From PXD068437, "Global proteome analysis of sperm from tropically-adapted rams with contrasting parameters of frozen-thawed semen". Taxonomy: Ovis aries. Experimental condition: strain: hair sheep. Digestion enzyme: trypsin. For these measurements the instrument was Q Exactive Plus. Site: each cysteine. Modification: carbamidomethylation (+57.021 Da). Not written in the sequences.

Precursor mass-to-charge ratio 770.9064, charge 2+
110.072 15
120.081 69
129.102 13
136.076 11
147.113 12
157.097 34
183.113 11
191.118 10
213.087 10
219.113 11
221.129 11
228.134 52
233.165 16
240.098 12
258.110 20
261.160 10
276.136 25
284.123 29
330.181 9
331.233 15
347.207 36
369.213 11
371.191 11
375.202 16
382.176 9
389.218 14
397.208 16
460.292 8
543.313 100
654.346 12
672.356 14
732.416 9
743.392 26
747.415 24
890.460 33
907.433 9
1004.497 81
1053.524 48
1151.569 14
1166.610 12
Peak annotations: 147.113 y1, 331.233 y3, 543.313 y5, 672.356 y6, 743.392 y7, 890.460 y8, 1053.524 y9, 1166.610 y10, 157.097 b2, 228.134 b3, 375.202 b4, 654.346 y6-H2O, 129.102 a2, 347.207 a4, 191.118 int AF-CO, 213.087 int PD, 219.113 int AF, 233.165 int FI-CO, 261.160 int FI, 276.136 int GAF, 284.123 int PDA, 382.176 int YFA, 389.218 int GAFI, 397.208 int PDAL, 120.081 imm(F), 136.076 imm(Y)
Plausible peptides:
1. VGAFIYFAEPDALK	99%
PTMs: none; Elemental formula: C75H109N15O20; Mass error: +0.6 ppm; Explained intensity: 73%; Bonds covered: 10 of 13; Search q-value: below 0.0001